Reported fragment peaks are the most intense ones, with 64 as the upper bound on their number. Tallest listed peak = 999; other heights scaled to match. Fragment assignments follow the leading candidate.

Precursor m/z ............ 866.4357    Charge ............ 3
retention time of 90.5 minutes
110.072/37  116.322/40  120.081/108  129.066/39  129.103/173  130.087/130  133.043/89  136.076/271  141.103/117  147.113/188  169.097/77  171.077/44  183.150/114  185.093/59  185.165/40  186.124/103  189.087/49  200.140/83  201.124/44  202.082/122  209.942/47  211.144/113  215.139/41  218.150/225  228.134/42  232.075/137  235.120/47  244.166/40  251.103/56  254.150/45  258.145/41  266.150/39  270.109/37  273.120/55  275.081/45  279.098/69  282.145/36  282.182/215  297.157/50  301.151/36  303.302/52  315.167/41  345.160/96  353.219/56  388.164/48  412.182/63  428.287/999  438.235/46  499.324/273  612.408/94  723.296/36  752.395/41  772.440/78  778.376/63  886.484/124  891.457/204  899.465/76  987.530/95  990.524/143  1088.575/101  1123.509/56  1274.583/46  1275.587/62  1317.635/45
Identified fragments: {"y(1)+ +K": 147.113, "y(2)+ +A": 218.150, "y(4)+ +PL": 428.287, "y(5)+ +A": 499.324, "y(6)+ +L": 612.408, "y(7)+ +C(cam)": 772.440, "y(8)+ +N": 886.484, "y(9)+ +T": 987.530, "y(10)+ +T": 1088.575, "b(2)+ +YD": 279.098, "b(6)+": 778.376, "b(7)+ +I": 891.457, "b(8)+ +V": 990.524, "y(1)-H2O+": 129.103, "y(1)-NH3+": 130.087, "y(2)-H2O+": 200.140, "y(2)-NH3+": 201.124, "y(12)-H2O+": 1317.635, "a(2)+": 251.103, "AP-CO internal": 141.103, "AP internal": 169.097, "PL-CO internal": 183.150, "NS internal": 202.082, "PL internal": 211.144, "SNA internal": 273.120, "NC(cam) internal": 275.081, "LAP internal": 282.182, "NSL-H2O internal": 297.157, "VSN internal": 301.151, "NSL internal": 315.167, "C(cam)LA internal": 345.160, "APLA internal": 353.219, "NC(cam)L internal": 388.164, "immonium C(cam)": 133.043, "immonium Y": 136.076}
Sequences that fit:
* YDNSLK(cam)IVSNASC(cam)TTNC(cam)LAPLAK - 0.65

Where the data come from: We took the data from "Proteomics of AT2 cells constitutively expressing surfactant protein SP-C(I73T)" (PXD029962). The origin of the sample is Mus musculus. Proteolytic enzyme: trypsin. Fragment spectra were generated by HCD and measured on Q Exactive HF.